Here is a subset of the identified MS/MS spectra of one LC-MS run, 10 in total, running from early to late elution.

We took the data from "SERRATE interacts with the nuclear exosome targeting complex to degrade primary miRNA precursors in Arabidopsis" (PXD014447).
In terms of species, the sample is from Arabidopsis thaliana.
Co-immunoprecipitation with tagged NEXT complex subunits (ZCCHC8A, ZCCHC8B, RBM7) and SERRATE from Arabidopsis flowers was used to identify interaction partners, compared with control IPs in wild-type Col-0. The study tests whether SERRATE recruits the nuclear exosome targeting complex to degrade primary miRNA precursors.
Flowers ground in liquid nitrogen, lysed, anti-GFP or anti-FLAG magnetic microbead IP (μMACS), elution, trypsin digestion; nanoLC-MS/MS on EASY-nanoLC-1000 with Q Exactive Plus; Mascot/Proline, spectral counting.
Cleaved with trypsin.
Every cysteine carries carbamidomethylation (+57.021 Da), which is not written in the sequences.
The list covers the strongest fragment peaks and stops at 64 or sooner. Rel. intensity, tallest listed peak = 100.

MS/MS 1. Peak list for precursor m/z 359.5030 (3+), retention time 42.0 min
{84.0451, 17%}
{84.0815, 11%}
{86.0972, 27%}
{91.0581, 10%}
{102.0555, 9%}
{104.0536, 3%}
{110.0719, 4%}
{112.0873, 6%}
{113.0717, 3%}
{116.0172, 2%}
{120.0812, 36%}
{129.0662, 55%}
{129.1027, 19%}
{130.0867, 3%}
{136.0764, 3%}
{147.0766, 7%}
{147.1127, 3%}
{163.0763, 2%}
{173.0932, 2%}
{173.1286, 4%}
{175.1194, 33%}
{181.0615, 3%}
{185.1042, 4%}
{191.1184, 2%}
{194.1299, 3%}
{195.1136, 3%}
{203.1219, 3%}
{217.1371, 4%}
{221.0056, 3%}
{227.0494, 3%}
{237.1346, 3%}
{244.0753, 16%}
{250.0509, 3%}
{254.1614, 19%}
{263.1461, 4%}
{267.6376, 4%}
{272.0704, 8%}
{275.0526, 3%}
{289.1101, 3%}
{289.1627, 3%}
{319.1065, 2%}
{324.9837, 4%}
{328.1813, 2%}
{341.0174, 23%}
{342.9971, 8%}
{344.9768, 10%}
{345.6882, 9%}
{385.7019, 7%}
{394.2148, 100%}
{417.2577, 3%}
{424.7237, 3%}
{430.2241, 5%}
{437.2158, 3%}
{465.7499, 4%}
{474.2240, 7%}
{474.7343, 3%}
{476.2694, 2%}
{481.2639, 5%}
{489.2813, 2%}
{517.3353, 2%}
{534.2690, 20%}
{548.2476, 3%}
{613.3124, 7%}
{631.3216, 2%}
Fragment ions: 175.1194 y1, 437.2158 y3, 534.2690 y4, 267.6376 y4++, 345.6882 y5++, 394.2148 y6++, 263.1461 y6+++, 385.7019 y6-NH3++, 272.0704 b2-H2O, 102.0555 a1, 613.3124 int. PRPFD, 84.0451 Imm-E-H2O, 112.0873 Imm-R-NH3, 120.0812 Imm-F
Assignment: ECPRPFDR - near certain, 99%

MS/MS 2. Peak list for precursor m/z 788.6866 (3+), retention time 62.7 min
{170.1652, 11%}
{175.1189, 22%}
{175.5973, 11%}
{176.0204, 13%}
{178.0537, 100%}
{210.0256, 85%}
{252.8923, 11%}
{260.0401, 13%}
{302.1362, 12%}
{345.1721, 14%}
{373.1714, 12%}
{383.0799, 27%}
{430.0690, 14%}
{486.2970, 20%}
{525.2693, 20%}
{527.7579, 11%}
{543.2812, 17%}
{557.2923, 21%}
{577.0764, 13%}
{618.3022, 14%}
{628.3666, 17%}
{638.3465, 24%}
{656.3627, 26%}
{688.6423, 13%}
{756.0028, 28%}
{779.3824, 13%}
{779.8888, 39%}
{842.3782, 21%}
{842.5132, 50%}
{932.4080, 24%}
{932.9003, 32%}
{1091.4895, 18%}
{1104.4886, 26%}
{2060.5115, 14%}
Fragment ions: 175.1189 y1, 618.3022 y4, 842.3782 y6, 1104.4886 y8, 932.4080 y15++, 302.1362 b3, 373.1714 b4
Assignment: VSDAKGDENESKFDSHWQER - very likely, 90%

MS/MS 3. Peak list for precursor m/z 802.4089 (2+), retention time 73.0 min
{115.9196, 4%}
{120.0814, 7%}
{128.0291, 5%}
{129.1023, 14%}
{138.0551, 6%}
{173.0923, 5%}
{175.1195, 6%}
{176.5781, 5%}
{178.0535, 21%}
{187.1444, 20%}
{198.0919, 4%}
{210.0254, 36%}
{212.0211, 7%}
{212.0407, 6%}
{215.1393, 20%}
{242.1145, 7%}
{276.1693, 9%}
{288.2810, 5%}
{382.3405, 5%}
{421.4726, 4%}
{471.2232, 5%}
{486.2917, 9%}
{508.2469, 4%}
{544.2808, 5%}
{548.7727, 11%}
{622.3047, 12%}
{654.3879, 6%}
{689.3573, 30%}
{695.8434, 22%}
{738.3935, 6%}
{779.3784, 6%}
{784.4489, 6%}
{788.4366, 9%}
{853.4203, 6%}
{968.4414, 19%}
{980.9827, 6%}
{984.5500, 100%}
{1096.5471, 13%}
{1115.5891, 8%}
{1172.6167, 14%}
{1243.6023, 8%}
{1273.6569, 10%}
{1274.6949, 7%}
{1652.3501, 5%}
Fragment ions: 175.1195 y1, 689.3573 y7, 788.4366 y8, 984.5500 y10, 1115.5891 y11, 1172.6167 y12, 1273.6569 y13, 242.1145 b3-H2O, 471.2232 b6-H2O
Assignment: ASTATGMPVVPATASSR - very likely, 90%
Probably co-isolated: TIFFKDDGNYKTR/2 at m/z 802.91, with 215.1393 b2, 276.1693 y2, 738.3935 y6, 853.4203 y7, 968.4414 y8, 1096.5471 y9, 1243.6023 y10

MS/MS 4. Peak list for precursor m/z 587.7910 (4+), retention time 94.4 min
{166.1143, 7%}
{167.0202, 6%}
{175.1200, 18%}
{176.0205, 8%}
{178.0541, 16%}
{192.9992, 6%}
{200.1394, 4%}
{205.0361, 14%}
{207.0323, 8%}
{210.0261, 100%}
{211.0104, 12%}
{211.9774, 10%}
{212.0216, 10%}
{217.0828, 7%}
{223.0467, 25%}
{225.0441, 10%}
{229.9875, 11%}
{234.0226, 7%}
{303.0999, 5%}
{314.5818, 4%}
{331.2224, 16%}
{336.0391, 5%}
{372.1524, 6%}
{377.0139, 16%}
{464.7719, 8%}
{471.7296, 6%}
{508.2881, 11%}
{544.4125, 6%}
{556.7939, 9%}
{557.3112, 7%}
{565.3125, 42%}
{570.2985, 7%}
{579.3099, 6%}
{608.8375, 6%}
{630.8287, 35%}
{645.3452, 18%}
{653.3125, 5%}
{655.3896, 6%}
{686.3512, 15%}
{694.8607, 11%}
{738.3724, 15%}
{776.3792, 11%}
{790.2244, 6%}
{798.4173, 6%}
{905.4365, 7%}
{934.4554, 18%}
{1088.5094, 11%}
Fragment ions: 175.1200 y1, 331.2224 y2, 166.1143 y2++, 464.7719 y8++, 508.2881 y9++, 565.3125 y10++, 630.8287 y11++, 694.8607 y12++, 738.3724 y13++, 653.3125 y17+++, 1088.5094 b9, 798.4173 y7-NH3, 556.7939 y10-NH3++, 686.3512 y12-NH3++
Assignment: YKVHDETSQMNSINAAIDRR - very likely, 90%

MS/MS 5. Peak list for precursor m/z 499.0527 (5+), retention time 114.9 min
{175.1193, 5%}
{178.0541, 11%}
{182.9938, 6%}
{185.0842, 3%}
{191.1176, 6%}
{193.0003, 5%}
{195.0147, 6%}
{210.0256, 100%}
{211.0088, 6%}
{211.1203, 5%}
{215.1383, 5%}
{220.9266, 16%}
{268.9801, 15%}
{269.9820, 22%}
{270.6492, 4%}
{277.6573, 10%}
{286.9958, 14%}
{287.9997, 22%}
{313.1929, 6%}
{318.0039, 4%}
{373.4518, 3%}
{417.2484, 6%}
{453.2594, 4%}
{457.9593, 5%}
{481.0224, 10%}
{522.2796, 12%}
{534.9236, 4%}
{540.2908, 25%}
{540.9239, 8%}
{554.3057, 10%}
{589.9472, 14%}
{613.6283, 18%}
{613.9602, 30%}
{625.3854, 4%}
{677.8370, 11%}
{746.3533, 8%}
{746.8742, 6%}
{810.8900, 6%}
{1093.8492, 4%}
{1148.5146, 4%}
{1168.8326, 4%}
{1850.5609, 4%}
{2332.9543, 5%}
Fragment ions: 175.1193 y1, 417.2484 y3, 554.3057 y4, 277.6573 y4++, 677.8370 y11++, 810.8900 y13++, 540.9239 y13+++, 589.9472 y14+++, 613.6283 y15+++, 453.2594 b4, 540.2908 b5, 270.6492 b5++, 211.1203 b2-NH3, 522.2796 b5-H2O, 613.9602 y15+++ M+1
Assignment: ARPQSLAFEHSDRAAYHHLER - near certain, 99%

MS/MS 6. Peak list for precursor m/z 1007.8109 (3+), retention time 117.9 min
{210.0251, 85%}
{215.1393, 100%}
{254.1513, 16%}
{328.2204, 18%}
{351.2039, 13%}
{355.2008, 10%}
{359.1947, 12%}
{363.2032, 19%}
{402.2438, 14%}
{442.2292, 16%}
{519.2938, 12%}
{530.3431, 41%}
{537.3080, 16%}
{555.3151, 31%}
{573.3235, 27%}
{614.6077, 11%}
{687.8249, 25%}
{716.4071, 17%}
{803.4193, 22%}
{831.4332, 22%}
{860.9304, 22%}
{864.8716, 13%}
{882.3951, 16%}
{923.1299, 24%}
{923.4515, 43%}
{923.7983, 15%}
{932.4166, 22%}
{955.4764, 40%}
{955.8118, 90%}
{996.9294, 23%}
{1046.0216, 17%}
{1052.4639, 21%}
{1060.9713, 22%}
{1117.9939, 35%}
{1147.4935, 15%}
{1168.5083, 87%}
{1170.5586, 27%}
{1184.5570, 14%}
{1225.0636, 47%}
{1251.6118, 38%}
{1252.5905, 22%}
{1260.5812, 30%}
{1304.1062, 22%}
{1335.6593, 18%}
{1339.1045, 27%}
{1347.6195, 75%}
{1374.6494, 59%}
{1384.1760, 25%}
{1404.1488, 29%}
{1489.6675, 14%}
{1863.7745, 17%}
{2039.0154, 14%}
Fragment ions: 402.2438 y3, 530.3431 y4, 716.4071 y6, 831.4332 y7, 1170.5586 y10, 1374.6494 y12, 687.8249 y12++, 1489.6675 y13, 932.4166 y16++, 996.9294 y17++, 1060.9713 y18++, 1117.9939 y19++, 1168.5083 y20++, 1225.0636 y21++, 1260.5812 y22++, 1304.1062 y23++, 1347.6195 y24++, 1404.1488 y25++, 215.1393 b2, 328.2204 b3, 573.3235 b6, 1052.4639 y18-NH3++, 1339.1045 y24-NH3++, 555.3151 b6-H2O, 359.1947 int. ISSA
Assignment: TLISSAITNQETCLDGFSHDDADKQVR - near certain, 99%

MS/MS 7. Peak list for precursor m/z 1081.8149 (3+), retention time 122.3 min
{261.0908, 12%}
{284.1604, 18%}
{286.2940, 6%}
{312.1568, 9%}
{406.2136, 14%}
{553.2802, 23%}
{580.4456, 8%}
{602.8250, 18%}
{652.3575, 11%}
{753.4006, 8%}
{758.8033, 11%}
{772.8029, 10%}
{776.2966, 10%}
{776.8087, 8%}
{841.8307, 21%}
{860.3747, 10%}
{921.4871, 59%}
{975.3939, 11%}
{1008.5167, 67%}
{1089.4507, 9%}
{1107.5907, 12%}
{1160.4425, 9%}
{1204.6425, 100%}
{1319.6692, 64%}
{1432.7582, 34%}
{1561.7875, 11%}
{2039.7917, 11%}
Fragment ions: 406.2136 y3, 553.2802 y4, 652.3575 y5, 753.4006 y6, 921.4871 y8, 1008.5167 y9, 1107.5907 y10, 1204.6425 y11, 602.8250 y11++, 1319.6692 y12, 1432.7582 y13, 1561.7875 y14, 860.3747 b8, 975.3939 b9, 1089.4507 b10, 776.2966 b15++, 841.8307 b16++, 2039.7917 b19, 261.0908 int. ME, 284.1604 int. PVS, 312.1568 int. DPV
Assignment: SVDGEKEDDNSSSSNMEIDPVSPATVFCVK - near certain, 99%

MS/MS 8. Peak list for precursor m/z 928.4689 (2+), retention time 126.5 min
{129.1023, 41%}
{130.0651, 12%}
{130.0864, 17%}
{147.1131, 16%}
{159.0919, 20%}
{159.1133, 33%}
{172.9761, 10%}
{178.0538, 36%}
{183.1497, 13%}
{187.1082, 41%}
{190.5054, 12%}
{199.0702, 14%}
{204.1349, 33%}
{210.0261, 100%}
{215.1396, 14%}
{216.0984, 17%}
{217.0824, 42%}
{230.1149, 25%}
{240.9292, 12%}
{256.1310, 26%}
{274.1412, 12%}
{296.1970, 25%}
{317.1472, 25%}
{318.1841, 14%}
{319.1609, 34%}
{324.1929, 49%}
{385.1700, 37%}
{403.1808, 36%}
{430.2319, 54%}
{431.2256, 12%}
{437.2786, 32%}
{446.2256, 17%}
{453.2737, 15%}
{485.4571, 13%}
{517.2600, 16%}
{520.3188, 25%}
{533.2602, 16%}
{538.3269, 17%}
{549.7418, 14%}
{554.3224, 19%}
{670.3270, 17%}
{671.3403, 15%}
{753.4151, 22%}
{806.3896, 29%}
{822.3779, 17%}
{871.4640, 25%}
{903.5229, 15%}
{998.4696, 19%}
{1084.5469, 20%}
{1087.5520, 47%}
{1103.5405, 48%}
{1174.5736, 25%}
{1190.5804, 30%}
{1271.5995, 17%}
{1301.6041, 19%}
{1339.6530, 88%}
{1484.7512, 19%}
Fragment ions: 147.1131 y1, 1339.6530 y11, 216.0984 b3, 517.2600 b6, 1087.5520 b11, 1174.5736 b12, 129.1023 y1-H2O, 130.0864 y1-NH3
Assignment: GTGLSTPLICSSM(ox)LQFK - very likely, 90%

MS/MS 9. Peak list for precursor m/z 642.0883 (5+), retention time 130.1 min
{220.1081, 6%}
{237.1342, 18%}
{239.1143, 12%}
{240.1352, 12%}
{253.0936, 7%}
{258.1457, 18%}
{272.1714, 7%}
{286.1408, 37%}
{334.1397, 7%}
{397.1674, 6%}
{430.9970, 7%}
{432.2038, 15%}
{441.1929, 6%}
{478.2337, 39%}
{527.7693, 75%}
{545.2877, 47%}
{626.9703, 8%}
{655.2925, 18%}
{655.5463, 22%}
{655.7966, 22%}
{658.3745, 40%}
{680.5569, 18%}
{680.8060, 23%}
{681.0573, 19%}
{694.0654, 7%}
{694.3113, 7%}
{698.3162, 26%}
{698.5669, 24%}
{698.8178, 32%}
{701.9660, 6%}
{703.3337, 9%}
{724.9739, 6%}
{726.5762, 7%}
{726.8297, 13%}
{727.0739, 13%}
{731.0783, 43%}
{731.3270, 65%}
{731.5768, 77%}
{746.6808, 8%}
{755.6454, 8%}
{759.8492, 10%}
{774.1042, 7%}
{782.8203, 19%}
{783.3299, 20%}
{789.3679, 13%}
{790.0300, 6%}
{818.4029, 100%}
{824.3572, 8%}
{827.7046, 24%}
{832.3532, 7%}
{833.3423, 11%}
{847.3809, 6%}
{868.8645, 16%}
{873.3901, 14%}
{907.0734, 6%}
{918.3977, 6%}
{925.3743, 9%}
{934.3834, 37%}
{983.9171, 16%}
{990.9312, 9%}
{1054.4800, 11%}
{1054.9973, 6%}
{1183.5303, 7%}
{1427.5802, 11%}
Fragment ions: 272.1714 y2, 432.2038 y3, 545.2877 y4, 658.3745 y5, 818.4029 y6, 478.2337 y7++, 527.7693 y8++, 703.3337 y17+++, 1183.5303 y19++, 789.3679 y19+++, 827.7046 y20+++, 873.3901 y21+++, 907.0734 y22+++, 286.1408 b3, 258.1457 a3, 397.1674 int. VHC, 441.1929 int. MATH
Assignment: DGLMATHDEETENFFRGSDVHCILCPR - near certain, 99%

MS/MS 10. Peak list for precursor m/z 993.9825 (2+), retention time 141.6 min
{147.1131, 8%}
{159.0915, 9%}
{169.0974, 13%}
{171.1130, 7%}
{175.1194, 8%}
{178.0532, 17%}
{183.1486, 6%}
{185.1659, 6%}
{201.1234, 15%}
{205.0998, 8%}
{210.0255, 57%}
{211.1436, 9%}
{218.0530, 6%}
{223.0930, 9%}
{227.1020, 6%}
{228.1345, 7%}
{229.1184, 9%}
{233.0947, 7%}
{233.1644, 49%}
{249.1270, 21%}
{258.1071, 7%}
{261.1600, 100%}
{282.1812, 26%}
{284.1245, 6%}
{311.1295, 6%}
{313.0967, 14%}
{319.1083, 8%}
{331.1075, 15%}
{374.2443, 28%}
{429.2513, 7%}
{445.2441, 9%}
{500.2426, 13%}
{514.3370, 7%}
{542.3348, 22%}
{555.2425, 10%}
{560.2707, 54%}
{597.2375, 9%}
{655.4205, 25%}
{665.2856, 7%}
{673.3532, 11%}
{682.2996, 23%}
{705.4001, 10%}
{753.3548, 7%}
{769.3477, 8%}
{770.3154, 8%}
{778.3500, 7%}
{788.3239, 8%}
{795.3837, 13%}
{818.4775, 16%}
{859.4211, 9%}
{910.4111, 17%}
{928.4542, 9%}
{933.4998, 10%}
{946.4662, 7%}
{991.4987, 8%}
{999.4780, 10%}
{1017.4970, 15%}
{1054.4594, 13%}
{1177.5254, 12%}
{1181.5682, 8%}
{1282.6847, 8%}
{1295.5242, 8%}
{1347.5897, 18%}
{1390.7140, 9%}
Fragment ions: 249.1270 y2, 597.2375 y5, 1054.4594 y10, 261.1600 b2, 374.2443 b3, 542.3348 b5, 655.4205 b6, 818.4775 b7, 933.4998 b8, 1390.7140 b13, 233.1644 a2, 514.3370 a5, 282.1812 int. LPA, 319.1083 int. SAC, 445.2441 int. PALY, 560.2707 int. PALYD
Assignment: FLLPALYDPTTSACSTMV - very likely, 90%